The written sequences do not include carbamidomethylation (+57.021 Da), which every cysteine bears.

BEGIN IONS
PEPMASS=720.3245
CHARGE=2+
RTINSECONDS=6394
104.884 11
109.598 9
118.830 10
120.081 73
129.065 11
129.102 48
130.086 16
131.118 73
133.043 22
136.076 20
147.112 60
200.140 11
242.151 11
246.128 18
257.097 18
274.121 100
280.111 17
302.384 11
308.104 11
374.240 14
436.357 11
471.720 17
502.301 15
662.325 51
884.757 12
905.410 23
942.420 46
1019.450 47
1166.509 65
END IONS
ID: ICFNNECQNIK
Confidence: firm
Next best: none close
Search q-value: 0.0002 | From protein: Uncharacterized protein (TRIADDRAFT_32445, B3SAV6) | Precursor neutral mass: 1438.634 Da | Order not shown by the fragments: I1-C2, N5-E6, N9-I10
Marked peaks:
- y1 +K, 147.112
- y3 +NI, 374.240
- y4 +Q, 502.301
- y5 +C, 662.325
- y7 +NE, 905.410
- y8 +N, 1019.450
- y9 +F, 1166.509
- b2 +IC, 274.121
- y1-H2O, 129.102
- y1-NH3, 130.086
- a2, 246.128
- CF-CO internal, 280.111
- CF internal, 308.104
- immonium F, 120.081
- immonium C(cam), 133.043

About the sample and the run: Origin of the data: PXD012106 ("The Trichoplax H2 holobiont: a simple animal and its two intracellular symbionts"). The sample was obtained from Trichoplax sp. H2. FASP digestion of pooled Trichoplax (10 or 30 animals), 0.8-3 ug peptide, nanoLC 75 cm C18 column with 460 min gradient, Q Exactive Plus. Sample details: material: whole animals. The peptides come from proteins digested with trypsin. Fragmentation = HCD.